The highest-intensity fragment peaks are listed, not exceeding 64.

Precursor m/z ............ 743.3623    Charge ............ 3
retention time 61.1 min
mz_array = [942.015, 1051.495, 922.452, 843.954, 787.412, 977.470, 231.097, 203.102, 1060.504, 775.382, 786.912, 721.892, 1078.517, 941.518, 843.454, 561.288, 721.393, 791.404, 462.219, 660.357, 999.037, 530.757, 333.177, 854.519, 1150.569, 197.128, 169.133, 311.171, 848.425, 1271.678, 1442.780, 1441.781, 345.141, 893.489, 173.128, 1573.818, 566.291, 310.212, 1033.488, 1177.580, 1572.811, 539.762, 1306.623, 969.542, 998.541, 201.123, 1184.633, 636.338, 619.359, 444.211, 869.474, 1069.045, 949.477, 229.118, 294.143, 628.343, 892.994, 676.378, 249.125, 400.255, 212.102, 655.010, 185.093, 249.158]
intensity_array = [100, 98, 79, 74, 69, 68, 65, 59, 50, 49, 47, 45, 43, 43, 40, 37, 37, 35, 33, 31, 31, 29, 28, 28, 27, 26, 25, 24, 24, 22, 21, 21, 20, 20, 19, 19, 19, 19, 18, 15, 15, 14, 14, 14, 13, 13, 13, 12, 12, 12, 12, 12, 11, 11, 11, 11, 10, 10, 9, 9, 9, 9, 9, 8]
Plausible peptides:
- YLRSVGDGETVEFDVVEGEK, probability 99%
Mods: none | Molecular formula: C97H150N24O36 | Monoisotopic mass: 2227.0645 Da | Precursor mass error: +0.3 ppm | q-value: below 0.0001 | Measured neutral mass: 2227.065 Da | Order not shown by the fragments: Y1-V5, G18-K20
Fragment matches: y3+ (333.177) | y4+ (462.219) | y5+ (561.288) | y6+ (660.357) | y7+ (775.382) | y8+ (922.452) | y9+ (1051.495) | y10+ (1150.569) | b5+ (619.359) | b6+ (676.378) | b7+ (791.404) | b8+ (848.425) | b9+ (977.470) | b10+ (1078.517) | b10++ (539.762) | b11+ (1177.580) | b12+ (1306.623) | y4-H2O+ (444.211) | y9-H2O+ (1033.488) | b10-H2O+ (1060.504) | b10-H2O++ (530.757) | a2+ (249.158) | a9+ (949.477) | internal-TV-CO (173.128) | internal-TV (201.123) | internal-ET-CO (203.102) | internal-VE (229.118) | internal-ET (231.097)

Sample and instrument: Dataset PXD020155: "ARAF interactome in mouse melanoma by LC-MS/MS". Taxonomy: Mus musculus. Conditions of this sample: strain: NRAS-mutated mouse melanoma cells; material: cultured melanoma cells; medium: HAM F-12 with 10% fetal bovine serum; extract: anti-ARAF immunoprecipitation, on-bead tryptic digest. Cleavage enzyme: trypsin. Precursors were fragmented using HCD; instrument: Q Exactive HF-X.